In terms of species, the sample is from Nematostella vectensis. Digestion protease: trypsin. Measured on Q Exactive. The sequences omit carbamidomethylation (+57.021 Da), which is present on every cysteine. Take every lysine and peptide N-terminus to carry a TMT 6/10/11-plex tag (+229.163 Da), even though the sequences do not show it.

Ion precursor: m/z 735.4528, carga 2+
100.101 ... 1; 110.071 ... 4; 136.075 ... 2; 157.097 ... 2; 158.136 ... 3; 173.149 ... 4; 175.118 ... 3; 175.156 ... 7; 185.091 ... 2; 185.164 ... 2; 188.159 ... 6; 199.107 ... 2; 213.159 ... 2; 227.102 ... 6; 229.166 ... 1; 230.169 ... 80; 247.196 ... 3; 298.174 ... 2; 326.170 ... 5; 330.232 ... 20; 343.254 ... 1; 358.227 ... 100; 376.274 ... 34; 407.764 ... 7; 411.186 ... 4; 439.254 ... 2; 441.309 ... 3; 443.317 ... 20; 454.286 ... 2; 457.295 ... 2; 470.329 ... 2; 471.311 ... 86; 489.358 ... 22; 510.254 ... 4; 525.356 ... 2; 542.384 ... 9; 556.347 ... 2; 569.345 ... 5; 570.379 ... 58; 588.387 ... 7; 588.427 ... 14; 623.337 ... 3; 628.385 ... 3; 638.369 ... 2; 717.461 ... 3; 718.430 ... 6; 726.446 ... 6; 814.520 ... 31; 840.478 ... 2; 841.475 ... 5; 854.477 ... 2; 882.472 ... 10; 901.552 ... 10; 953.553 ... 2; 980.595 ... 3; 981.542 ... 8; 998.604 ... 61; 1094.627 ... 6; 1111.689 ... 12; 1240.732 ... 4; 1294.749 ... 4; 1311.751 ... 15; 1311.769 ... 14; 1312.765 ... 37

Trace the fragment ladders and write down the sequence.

Converting the precursor at m/z 735.4528 (2+) to neutral mass gives 1468.891 Da.

y-ion series, C-terminus onward, starting at 19.018 (water plus a proton):
y1 376.274: +357.256 = K(+229.16)
y2 489.358: +113.084 = L/I
y3 588.427: +99.069 = V
y4 717.461: +129.034 = E
y5 814.520: +97.059 = P
y6 901.552: +87.032 = S
y7 998.604: +97.052 = P
y8 1111.689: +113.085 = L/I
Between the last y ion and the whole peptide (MH+): 358.21 = E with the terminal +229.16

Reading from the N-terminal end, the b series starts at a proton (1.007):
b ion 569.345: +568.338 = unidentified residues
b ion 882.472: +313.127 = unidentified residues
b ion 981.542: +99.070 = V
b ion 1094.627: +113.085 = L/I
Step from the final b ion to the whole peptide (MH+ - H2O): 357.26 = K(+229.16)

This spectrum was matched to ELPSPEVLK, which has a computed mass of 1468.891 Da. The mass differences alone cannot distinguish L from I.

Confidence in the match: secure, 99%
Explained peaks: tag ion = 230.169, LPS internal = 298.174, PEV internal = 326.170, y1+ = 376.274, y5++ = 407.764, PSPE internal = 411.186, PEVL internal = 439.254, b2-H2O+ = 454.286, y2+ = 489.358, PSPEV internal = 510.254, y8++ = 556.347, b3+ = 569.345, y3+ = 588.427, PSPEVL internal = 623.337, b4-H2O+ = 638.369, y4+ = 717.461, parent-H2O++ = 726.446, y5+ = 814.520, a6+ = 854.477, b6+ = 882.472, y6+ = 901.552, a7+ = 953.553, y7-H2O+ = 980.595, b7+ = 981.542, y7+ = 998.604, b8+ = 1094.627, y8+ = 1111.689